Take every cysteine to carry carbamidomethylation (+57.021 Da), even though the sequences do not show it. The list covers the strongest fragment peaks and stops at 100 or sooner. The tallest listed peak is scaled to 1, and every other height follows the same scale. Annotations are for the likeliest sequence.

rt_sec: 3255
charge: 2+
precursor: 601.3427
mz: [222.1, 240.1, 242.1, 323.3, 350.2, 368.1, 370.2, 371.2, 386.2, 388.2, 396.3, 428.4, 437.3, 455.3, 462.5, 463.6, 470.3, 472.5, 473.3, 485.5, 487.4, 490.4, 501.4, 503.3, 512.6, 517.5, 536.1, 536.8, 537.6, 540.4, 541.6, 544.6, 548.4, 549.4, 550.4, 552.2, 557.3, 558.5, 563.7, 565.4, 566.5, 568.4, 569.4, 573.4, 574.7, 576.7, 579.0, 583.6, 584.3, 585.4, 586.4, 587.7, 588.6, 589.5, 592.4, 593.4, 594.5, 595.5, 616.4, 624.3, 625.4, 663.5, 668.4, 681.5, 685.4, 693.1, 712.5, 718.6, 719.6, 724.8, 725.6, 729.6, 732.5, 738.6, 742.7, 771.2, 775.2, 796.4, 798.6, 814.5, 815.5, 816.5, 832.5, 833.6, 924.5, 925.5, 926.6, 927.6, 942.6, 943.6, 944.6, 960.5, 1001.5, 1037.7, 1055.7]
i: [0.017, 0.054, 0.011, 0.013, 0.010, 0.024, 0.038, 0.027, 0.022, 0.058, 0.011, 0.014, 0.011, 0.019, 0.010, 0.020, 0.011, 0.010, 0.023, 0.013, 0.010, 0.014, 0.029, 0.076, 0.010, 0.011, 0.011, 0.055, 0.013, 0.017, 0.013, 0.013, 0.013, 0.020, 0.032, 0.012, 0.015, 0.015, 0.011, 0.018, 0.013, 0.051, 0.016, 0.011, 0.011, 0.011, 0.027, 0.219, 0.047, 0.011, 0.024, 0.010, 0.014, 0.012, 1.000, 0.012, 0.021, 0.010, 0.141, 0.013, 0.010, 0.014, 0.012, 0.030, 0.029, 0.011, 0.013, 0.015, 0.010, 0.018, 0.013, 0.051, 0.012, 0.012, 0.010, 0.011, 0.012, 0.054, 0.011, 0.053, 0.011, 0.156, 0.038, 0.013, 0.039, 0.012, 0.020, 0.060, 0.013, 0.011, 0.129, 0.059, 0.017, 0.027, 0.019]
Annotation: 592.4 p-H2O 2+, 816.5 y7, 616.4 y5, 944.6 y8, 503.3 y4, 927.6 y8-NH3, 388.2 y3, 536.8 y9 2+, 240.1 b2-H2O, 796.4 b7-H2O, 814.5 b7, 729.6 y6, 568.4 b5-H2O, 924.5 b8-H2O, 370.2 y3-H2O, 681.5 b6-H2O, 1037.7 b9-H2O, 586.4 b5, 473.3 b4, 386.2 b3, 926.6 y8-H2O, 569.4 b5-H2O isotope, 815.5 b7 isotope
Best match: EKQSIIDQIK (0.99)
PTMs: none
Bond coverage: 7 of 9
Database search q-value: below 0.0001
Precursor neutral mass: 1200.671 Da
Order not shown by the fragments: Q8-K10

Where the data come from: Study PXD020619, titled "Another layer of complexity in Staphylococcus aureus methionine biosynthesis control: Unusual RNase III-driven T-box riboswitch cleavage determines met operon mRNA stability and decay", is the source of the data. The sample was sourced from Staphylococcus aureus subsp. aureus str. Newman. Cleavage enzyme: trypsin. The experiment used CID for fragmentation. Fragment masses are of low resolution, good to about 0.5 m/z.